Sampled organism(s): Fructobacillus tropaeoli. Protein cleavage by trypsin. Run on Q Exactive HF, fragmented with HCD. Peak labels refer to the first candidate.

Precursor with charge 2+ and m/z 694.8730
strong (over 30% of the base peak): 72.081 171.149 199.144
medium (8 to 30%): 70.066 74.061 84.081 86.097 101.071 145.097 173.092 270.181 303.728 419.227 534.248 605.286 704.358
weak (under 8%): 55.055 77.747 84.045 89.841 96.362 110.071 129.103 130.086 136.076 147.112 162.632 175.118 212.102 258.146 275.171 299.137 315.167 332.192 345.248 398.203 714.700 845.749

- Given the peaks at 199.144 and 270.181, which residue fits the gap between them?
  Taking the difference yields 71.037, in agreement with alanine (A), residue mass 71.037.

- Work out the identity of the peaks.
  y1+ at 147.11 | y2+ at 275.17 | y3+ at 332.19 | y4+ at 419.23 | y5+ at 534.25 | y6+ at 605.29 | y7+ at 704.36 | b2+ at 199.14 | b3+ at 270.18 | y1-H2O+ at 129.10 | y1-NH3+ at 130.09 | y2-NH3+ at 258.15 | y3-NH3+ at 315.17 | a2+ at 171.15 | internal-AT-CO at 145.10 | internal-AT at 173.09 | immonium V at 72.08 | immonium T at 74.06 | immonium Q-NH3 at 84.05 | immonium K-NH3 at 84.08 | immonium L/I at 86.10 | immonium Q at 101.07

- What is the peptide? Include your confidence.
  VVATGSGLVADSGQK
Conf.: 0.99
Other contenders: none in contention

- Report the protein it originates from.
  Co-chaperonin GroES (groES, A0A3F3H1A1), residues 39 to 53.

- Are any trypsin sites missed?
  No missed sites.

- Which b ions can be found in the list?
  b2 and b3.